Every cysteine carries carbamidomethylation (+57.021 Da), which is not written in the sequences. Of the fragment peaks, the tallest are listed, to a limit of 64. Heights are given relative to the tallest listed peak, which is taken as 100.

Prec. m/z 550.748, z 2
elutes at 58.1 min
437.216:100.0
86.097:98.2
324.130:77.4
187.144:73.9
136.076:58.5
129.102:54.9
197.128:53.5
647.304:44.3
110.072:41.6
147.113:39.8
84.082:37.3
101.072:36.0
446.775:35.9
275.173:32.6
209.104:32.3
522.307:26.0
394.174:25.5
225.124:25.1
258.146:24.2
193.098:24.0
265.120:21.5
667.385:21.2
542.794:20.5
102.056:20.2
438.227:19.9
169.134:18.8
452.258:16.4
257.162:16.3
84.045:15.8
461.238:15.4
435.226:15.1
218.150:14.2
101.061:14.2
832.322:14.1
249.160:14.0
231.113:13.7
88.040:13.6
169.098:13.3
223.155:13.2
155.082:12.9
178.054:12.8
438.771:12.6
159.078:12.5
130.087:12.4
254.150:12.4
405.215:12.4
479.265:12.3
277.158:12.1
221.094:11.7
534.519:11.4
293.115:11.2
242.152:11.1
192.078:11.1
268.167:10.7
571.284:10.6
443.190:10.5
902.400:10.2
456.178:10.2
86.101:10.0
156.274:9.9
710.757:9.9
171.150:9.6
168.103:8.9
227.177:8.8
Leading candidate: [Gln->pyro-Glu]-QLDNGEDGAAK, probability 0.98
Modified residues: cyclisation to pyroglutamate on the N-terminus; Elemental formula: C44H69N13O20; Calculated mass: 1099.4782 Da; Backbone bonds with an ion: 5 of 10; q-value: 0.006; Taxon: Saccharomyces cerevisiae; Residues whose order the peaks leave open: Q1-L2, D3-N4, G5-E6, D7-A9
Assigned peaks: {"L/I immonium": 86.097, "y1-H2O": 129.102, "a2": 197.128, "y7": 647.304, "y1": 147.113, "K-NH3 immonium": 84.082, "Q immonium": 101.072, "b2": 225.124, "E immonium": 102.056, "a1": 84.045, "y5": 461.238, "y2": 218.150, "D immonium": 88.040, "y1-NH3": 130.087}

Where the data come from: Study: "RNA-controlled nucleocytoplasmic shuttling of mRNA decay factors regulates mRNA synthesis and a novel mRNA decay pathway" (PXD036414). The sample was obtained from Saccharomyces cerevisiae. FLAG-tagged Xrn1 interactome affinity purified from yeast, separated by SDS-PAGE, in-gel trypsin digestion, LC-MS/MS on Q Exactive. Recorded for this sample: treatment: anti-FLAG pull-down (bait Xrn1-FLAG); extract: SDS-PAGE in-gel tryptic digest. Digested with trypsin. Instrument: Q Exactive; fragmentation: HCD.